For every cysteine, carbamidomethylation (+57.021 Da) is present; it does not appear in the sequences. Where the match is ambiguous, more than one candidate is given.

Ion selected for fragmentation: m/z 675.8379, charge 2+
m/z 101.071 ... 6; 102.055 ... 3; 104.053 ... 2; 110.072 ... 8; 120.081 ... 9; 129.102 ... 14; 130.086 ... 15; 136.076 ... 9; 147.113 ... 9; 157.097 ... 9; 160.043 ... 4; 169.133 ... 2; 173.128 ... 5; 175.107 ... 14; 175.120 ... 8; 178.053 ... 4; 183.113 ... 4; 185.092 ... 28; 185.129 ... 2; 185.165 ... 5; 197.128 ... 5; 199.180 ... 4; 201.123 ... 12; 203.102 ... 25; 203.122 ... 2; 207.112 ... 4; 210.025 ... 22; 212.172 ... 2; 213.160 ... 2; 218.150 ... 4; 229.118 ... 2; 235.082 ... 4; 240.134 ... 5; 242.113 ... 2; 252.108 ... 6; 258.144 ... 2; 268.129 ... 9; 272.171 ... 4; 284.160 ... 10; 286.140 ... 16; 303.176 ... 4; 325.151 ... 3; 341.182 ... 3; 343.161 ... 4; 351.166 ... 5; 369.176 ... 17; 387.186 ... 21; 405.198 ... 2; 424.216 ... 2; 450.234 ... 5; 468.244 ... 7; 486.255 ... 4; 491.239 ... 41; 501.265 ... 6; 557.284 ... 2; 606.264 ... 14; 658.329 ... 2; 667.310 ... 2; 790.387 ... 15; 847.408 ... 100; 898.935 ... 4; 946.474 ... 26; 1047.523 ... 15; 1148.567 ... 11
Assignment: TTTTVGLADGMQR (prob. 99%)
Mods: none
Chemical formula: C54H95N17O21S
Calculated mass: 1349.6609 Da
Error: +0.2 ppm
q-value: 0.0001
Precursor neutral mass: 1349.661 Da
Stretches of unproven order: L7-A8, G10-M11
Interpreted peaks: 101.071 (imm. Q); 104.053 (imm. M); 129.102 (internal VG-CO); 157.097 (internal VG); 173.128 (internal TV-CO); 175.107 (a2+); 175.120 (y1+); 183.113 (internal TV-H2O); 185.092 (b2-H2O+); 185.129 (internal LA); 201.123 (internal TV); 203.102 (b2+); 240.134 (internal TVG-H2O); 258.144 (internal TVG); 286.140 (b3-H2O+); 303.176 (y2+); 387.186 (b4-H2O+); 405.198 (b4+); 486.255 (b5-H2O+); 491.239 (y4+); 606.264 (y5+); 790.387 (y7+); 847.408 (y8+); 946.474 (y9+); 1047.523 (y10+); 1148.567 (y11+)

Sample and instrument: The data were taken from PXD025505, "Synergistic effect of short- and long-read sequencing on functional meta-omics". The protease here was trypsin. Instrument = Q Exactive HF.